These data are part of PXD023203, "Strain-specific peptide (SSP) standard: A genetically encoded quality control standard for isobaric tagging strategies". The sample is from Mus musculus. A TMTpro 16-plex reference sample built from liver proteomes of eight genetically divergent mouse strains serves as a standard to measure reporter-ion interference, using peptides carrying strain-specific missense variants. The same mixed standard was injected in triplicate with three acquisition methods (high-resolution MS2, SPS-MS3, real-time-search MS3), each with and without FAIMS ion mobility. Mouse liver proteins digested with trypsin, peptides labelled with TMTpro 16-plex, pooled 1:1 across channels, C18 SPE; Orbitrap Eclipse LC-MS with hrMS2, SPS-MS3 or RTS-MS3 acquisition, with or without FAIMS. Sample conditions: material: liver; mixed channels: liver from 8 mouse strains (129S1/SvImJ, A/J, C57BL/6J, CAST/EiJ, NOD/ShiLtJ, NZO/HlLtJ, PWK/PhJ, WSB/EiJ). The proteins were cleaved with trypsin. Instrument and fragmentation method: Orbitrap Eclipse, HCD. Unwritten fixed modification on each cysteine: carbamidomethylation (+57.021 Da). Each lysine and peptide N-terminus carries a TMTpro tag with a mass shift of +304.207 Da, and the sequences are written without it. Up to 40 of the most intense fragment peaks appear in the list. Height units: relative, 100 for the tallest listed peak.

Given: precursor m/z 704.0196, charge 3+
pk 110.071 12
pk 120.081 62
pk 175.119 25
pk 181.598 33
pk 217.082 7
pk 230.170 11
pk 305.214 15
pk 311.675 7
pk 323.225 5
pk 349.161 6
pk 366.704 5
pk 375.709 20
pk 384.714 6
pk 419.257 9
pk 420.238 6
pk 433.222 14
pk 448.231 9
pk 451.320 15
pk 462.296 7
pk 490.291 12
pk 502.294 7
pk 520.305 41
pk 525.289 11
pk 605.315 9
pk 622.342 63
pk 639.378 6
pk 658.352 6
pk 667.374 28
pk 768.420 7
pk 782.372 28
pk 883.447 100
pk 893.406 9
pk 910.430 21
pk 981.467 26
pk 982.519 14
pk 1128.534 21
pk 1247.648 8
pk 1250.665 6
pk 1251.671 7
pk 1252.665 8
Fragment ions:
| m/z | ion |
|---|---|
| 175.12 | y1 |
| 525.29 | y5 |
| 622.34 | y6 |
| 311.68 | y6 2+ |
| 782.37 | y7 |
| 910.43 | y8 |
| 981.47 | y9 |
| 1128.53 | y10 |
| 419.26 | b2 |
| 520.31 | b3 |
| 667.37 | b4 |
| 768.42 | b5 |
| 883.45 | b6 |
| 982.52 | b7 |
| 605.32 | y6-NH3 |
| 893.41 | y8-NH3 |
| 502.29 | b3-H2O |
| 639.38 | a4 |
| 217.08 | internal TD |
| 349.16 | internal PGGH |
| 448.23 | internal PGGHV |
| 110.07 | imm(H) |
| 120.08 | imm(F) |
| 305.21 | whole tag |
Call: GGTFTDVFAQCPGGHVR 99%
Modified residues: only the fixed ones | Elemental formula: C86[13C]7H141N25[15N]2O27S | Calculated mass: 2109.0386 Da | Precursor error: -0.8 ppm | Cleavages seen: 12 of 16 | From protein: 5-oxoprolinase (Oplah, Q8K010) | Residues: 15-31 | Taxon: Mus musculus | Observed mass: 2109.037 Da